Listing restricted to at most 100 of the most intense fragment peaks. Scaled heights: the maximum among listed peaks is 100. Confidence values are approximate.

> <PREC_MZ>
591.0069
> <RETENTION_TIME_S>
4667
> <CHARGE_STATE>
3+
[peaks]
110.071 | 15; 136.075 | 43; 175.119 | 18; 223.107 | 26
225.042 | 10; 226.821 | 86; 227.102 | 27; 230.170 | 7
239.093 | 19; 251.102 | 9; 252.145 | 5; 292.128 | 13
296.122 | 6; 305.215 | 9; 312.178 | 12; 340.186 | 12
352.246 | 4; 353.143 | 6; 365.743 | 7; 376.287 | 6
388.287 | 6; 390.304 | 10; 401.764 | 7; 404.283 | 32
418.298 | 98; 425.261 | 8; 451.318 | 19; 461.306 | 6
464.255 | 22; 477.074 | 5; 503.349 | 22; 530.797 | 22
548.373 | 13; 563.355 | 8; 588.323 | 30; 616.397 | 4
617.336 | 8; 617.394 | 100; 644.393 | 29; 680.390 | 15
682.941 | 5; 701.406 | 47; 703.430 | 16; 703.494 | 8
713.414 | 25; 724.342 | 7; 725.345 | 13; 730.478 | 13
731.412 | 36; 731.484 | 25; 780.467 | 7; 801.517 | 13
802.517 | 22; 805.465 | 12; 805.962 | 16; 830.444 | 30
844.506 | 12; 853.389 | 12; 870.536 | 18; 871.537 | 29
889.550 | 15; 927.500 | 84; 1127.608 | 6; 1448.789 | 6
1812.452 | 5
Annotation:
175.119 y1 +R
312.178 y2 +H
425.261 y3 +L
588.323 y4 +Y
701.406 y5 +I
830.444 y6 +E
927.500 y7 +P
464.255 y7++
1127.608 y9 +SL
418.298 b1 +(+304.21)-L
644.393 b3 +PE
844.506 b5 +SL
713.414 b4-H2O
390.304 a1
616.397 a3
227.102 internal PE
340.186 internal LPE
110.071 imm. H
136.075 imm. Y
305.215 whole tag
Candidate peptides:
  (+304.21)-LPESLPEIYLHR, 99%
Calculated mass: 1770.0001 Da | Share of listed intensity explained: 42% | Cleavages seen: 9 of 11 | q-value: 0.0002 | Neutral mass: 1769.999 Da | Order taken from the database: P2-E3, S4-L5

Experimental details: Peptides were produced with trypsin as the protease. What were the spectra measured on? Orbitrap Fusion Lumos.